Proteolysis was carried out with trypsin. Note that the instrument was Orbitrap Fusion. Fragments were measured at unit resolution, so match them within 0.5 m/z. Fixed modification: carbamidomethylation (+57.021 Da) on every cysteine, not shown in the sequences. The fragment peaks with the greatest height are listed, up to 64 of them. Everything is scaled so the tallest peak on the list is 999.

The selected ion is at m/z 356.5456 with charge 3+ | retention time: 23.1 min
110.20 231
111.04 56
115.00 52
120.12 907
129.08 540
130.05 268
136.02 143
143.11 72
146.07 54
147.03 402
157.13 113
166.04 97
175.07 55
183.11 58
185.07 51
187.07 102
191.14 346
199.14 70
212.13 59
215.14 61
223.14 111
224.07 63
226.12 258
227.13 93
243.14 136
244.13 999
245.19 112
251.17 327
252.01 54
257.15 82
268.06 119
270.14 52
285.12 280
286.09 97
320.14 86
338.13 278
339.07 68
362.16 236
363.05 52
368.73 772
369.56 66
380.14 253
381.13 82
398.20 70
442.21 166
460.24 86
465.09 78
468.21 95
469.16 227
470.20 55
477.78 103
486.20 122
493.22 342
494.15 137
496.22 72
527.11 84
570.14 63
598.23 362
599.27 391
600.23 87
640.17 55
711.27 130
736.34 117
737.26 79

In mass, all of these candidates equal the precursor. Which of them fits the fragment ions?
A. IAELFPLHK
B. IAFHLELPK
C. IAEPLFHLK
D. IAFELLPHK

B.

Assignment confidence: 0.99
Ion assignments: y2 = 244.13, imm F = 120.12, y6 2+ = 368.73, y1-H2O = 129.08, y1 = 147.03, y5 = 599.27, y2-H2O or b4-H2O 2+ = 226.12, b4 = 469.16, y7 2+ = 442.21, b6 = 711.27, y4 = 486.20, y6 = 736.34, a2 = 157.13, y8 2+ = 477.78, y4-H2O = 468.21, y5 M+1 = 600.23, b4 M+1 = 470.20, b2 = 185.07